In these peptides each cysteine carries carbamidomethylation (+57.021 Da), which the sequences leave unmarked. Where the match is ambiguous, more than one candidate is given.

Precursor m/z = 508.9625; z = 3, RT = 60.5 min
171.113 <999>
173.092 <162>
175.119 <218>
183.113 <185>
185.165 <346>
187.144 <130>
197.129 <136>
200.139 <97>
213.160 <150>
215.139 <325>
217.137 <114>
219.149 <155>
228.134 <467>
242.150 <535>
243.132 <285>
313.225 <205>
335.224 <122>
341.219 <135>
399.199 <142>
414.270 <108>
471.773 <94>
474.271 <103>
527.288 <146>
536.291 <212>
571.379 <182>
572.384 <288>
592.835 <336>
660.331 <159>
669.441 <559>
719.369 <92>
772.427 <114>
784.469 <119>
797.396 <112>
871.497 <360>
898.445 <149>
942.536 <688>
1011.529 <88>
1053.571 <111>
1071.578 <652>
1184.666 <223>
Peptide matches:
1) LGAVIEASDVRPAVK (99%)
Modifications: none; Protein: NAD(P) transhydrogenase subunit alpha part 1 (pntAa, Q1LJ40)
Fragment assignments:
171.113 <999> [b2]
173.092 <162> [?]
175.119 <218> [?]
183.113 <185> [?]
185.165 <346> [int. VI-CO]
187.144 <130> [?]
197.129 <136> [?]
200.139 <97> [?]
213.160 <150> [int. VI]
215.139 <325> [int. IE-CO]
217.137 <114> [?]
219.149 <155> [?]
228.134 <467> [int. GAV]
242.150 <535> [b3]
243.132 <285> [int. IE]
313.225 <205> [a4]
335.224 <122> [y6++]
341.219 <135> [b4]
399.199 <142> [?]
414.270 <108> [y4]
471.773 <94> [y9++]
474.271 <103> [?]
527.288 <146> [y10-H2O++]
536.291 <212> [y10++]
571.379 <182> [?]
572.384 <288> [?]
592.835 <336> [y11++]
660.331 <159> [?]
669.441 <559> [y6]
719.369 <92> [?]
772.427 <114> [?]
784.469 <119> [y7]
797.396 <112> [?]
871.497 <360> [y8]
898.445 <149> [?]
942.536 <688> [y9]
1011.529 <88> [?]
1053.571 <111> [y10-H2O]
1071.578 <652> [y10]
1184.666 <223> [y11]

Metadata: Biological source: Cupriavidus metallidurans CH34. Recorded for this sample: medium: Tris-buffered mineral salt medium with sodium gluconate. Cleavage enzyme: trypsin. Run on Orbitrap Exploris 480, fragmented with HCD.